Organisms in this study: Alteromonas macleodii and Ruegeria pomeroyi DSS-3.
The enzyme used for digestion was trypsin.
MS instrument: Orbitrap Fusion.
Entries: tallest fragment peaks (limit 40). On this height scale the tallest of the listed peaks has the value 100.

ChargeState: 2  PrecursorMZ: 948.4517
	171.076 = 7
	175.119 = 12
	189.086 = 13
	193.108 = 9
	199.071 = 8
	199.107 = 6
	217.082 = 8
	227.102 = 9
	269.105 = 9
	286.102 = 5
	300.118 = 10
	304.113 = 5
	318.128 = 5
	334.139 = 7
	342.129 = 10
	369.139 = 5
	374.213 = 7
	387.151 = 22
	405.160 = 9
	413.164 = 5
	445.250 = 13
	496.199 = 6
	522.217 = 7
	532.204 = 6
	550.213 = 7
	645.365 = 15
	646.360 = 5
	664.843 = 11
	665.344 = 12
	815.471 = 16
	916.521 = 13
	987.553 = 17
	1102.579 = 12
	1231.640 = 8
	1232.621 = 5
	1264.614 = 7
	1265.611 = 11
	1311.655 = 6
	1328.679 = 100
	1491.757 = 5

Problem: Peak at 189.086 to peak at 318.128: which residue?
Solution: The distance between the peaks is 129.042, which fits the residue mass of glutamate (E), 129.043.

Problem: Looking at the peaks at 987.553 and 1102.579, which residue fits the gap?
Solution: The peaks are 115.026 apart, matching aspartate (D) with residue mass 115.027.

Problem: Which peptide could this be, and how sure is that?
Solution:
  TSESYPEDATGLSIAAQR: 0.99

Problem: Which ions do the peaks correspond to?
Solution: 171.08 b(2)-H2O+, 175.12 y(1)+, 189.09 b(2)+, 199.07 int(SE-H2O), 199.11 int(PE-CO), 217.08 int(SE), 227.10 int(PE), 286.10 int(SES-H2O), 300.12 b(3)-H2O+, 304.11 int(SES), 318.13 b(3)+, 342.13 int(PED), 374.21 y(3)+, 387.15 b(4)-H2O+, 405.16 b(4)+, 413.16 int(PEDA), 445.25 y(4)+, 550.21 b(5)-H2O+, 645.37 y(6)+, 664.84 y(13)++, 665.34 y(13)++ isotope, 815.47 y(8)+, 916.52 y(9)+, 987.55 y(10)+, 1102.58 y(11)+, 1311.66 y(13)-NH3+, 1328.68 y(13)+

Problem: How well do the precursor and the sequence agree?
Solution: Expected m/z 948.4527; deviation -1.1 ppm.